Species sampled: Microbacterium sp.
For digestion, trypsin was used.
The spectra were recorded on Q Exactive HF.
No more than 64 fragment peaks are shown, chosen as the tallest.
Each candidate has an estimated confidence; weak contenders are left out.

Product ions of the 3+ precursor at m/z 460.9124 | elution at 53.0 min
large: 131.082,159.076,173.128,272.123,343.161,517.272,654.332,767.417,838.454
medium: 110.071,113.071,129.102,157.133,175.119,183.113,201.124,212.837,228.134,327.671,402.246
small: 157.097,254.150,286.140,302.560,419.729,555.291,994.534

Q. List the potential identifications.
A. ASLDGVAIHDINR
Confidence: 0.99

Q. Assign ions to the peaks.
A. 110.071 is immonium H, 129.102 is int(GV-CO), 131.082 is a2, 157.097 is int(GV), 159.076 is b2, 173.128 is int(SL-CO), 175.119 is y1, 183.113 is int(SL-H2O), 201.124 is int(SL), 228.134 is int(IN), 254.150 is b3-H2O, 272.123 is int(DGV), 286.140 is int(LDG), 327.671 is y5++, 343.161 is int(DIN), 402.246 is y3, 419.729 is y7++, 517.272 is y4, 555.291 is y10++, 654.332 is y5, 767.417 is y6, 838.454 is y7, 994.534 is y9

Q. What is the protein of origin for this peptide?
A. D-inositol 3-phosphate glycosyltransferase (F6W70_00955, A0AAD3X2S0, Microbacterium maritypicum), residues 382 to 394; the same sequence is also encoded elsewhere (other genes: 3).

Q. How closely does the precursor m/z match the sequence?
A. Theoretical m/z = 460.9125, thus error = -0.3 ppm.